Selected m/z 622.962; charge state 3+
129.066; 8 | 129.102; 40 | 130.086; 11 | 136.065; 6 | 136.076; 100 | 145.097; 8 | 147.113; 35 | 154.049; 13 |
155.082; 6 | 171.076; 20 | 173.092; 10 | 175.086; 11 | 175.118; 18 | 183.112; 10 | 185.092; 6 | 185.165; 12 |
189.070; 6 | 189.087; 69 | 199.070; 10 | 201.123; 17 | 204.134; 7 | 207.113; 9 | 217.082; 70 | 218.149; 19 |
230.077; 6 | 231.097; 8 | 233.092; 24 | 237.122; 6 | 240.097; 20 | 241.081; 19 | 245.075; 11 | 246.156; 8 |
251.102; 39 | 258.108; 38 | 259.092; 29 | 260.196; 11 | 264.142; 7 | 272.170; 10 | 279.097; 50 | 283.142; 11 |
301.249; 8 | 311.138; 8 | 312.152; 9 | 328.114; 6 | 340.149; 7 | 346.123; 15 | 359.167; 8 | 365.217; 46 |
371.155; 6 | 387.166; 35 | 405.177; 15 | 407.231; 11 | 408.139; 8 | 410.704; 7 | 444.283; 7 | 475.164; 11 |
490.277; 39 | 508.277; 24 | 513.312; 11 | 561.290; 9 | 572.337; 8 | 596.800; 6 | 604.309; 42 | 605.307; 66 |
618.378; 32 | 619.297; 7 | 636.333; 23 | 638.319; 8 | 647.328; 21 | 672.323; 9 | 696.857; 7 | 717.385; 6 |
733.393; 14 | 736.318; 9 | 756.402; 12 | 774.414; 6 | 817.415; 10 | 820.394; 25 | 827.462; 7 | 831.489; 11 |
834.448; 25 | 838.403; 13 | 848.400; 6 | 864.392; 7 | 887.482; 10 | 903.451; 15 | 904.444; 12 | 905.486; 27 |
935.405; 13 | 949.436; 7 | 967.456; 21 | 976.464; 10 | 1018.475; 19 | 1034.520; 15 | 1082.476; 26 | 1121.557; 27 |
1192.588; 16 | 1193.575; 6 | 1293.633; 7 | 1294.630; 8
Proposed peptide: SEEEVTASEATDKPFAR
P(correct): 99%
Mods: none | Elemental formula: C78H123N21O32 | Theoretical neutral mass: 1865.8643 Da | Intensity explained: 28% | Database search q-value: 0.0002
Peak labels: 217.082 = b2; 189.087 = a2; 490.277 = y4; 618.378 = y5; 1121.557 = y10; 905.486 = y8; 834.448 = y7; 647.328 = y12++; 175.118 = y1; 1192.588 = y11; 1034.520 = y9; 346.123 = b3; 733.393 = y6; 475.164 = b4; 199.070 = b2-H2O; 817.415 = y7-NH3; 887.482 = y8-H2O; 561.290 = y10++; 1294.630 = y12 iso1; 638.319 = y12-H2O++; 246.156 = y2; 696.857 = y13++; 1293.633 = y12; 328.114 = b3-H2O; 596.800 = y11++

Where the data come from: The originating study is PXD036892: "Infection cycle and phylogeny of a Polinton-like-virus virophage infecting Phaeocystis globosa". The study isolates and characterises a virophage (PgVV-14T) that co-infects the alga Phaeocystis globosa together with the giant virus PgV-14T. Proteomics was done on purified viral particles, a virophage-only lysate, and infected versus control cells at early, middle and late infection (4, 6 and 8 h). Recorded for this sample: method: Q Exactive HF. Cleavage enzyme: trypsin. Tandem mass spectra were obtained by HCD.